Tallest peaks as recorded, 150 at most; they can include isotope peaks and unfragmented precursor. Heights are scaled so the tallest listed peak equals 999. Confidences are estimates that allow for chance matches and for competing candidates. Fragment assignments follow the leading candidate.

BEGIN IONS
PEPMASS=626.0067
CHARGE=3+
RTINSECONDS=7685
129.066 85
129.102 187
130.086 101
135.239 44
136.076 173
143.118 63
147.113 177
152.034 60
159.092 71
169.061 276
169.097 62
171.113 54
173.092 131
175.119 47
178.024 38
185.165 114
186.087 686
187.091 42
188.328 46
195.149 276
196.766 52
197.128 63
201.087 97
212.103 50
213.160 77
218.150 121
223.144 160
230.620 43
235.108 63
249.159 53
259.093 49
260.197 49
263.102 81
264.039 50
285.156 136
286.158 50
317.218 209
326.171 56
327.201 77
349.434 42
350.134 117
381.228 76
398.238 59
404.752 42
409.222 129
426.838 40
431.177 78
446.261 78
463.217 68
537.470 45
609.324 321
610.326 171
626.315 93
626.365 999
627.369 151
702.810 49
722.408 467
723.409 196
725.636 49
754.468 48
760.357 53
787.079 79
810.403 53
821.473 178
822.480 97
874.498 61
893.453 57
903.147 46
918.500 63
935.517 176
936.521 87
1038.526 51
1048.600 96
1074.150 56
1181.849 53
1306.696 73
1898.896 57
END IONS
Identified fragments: 147.113: y1; 260.197: y2; 317.218: y3; 446.261: y4; 609.324: y5; 722.408: y6; 821.473: y7; 935.517: y8; 1048.600: y9; 1306.696: y11; 186.087: b2; 285.156: b3; 398.238: b4; 129.102: y1-18; 130.086: y1-17; 918.500: y8-17; 169.061: b2-17; 810.403: b8-18; 143.118: internal GI-28; 171.113: internal GI; 173.092: internal TA; 185.165: internal VL-28; 201.087: internal AE; 213.160: internal VL; 259.093: internal EE; 327.201: internal LNV; 350.134: internal YEG; 431.177: internal TAEE; 463.217: internal LYEG; 136.076: imm Y; 187.091: b2 iso1; 286.158: b3 iso1; 610.326: y5 iso1; 723.409: y6 iso1; 822.480: y7 iso1; 936.521: y8 iso1
Best candidate: GQVLTAEELNVLYEGIK - 99%
PTMs: none
Formula: C84H138N20O28
Explained intensity: 57%
Bonds covered: 13 of 16
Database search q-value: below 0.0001
Precursor neutral mass: 1874.998 Da

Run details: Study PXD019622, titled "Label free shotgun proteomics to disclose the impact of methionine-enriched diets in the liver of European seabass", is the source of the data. Origin (species): Dicentrarchus labrax. Proteolysis was carried out with trypsin. The measurements were made on Q Exactive.